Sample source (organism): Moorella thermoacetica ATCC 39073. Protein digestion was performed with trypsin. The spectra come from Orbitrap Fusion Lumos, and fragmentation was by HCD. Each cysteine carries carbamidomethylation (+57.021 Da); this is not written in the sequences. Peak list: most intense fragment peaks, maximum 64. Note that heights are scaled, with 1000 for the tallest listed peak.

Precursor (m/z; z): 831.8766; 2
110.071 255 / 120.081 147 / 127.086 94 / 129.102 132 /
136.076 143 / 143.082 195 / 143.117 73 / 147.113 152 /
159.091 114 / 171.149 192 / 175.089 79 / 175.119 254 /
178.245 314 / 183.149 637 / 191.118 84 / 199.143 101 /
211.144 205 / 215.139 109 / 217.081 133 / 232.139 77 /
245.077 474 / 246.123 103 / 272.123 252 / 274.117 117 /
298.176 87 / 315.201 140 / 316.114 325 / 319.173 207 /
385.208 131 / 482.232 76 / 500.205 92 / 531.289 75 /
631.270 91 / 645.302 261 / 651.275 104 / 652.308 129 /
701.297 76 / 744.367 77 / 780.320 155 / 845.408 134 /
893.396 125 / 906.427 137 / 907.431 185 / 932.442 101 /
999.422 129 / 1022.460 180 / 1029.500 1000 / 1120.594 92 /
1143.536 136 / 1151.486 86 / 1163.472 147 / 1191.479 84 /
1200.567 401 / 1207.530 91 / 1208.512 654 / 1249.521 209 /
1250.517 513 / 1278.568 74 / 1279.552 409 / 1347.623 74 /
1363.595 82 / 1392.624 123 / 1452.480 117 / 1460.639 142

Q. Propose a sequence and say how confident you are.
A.
#1 DEAFGNPSTVYSYGR [99%]

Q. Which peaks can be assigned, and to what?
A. 120.081 Imm-F, 136.076 Imm-Y, 175.119 y1, 217.081 a2, 232.139 y2, 245.077 b2, 316.114 b3, 385.208 internal PSTV, 482.232 y4, 645.302 y5, 744.367 y6, 845.408 y7, 932.442 y8, 1029.500 y9, 1143.536 y10, 1200.567 y11, 1250.517 b12-H2O, 1347.623 y12

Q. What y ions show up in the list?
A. y1, y2, y4, y5, y6, y7, y8, y9, y10, y11 and y12.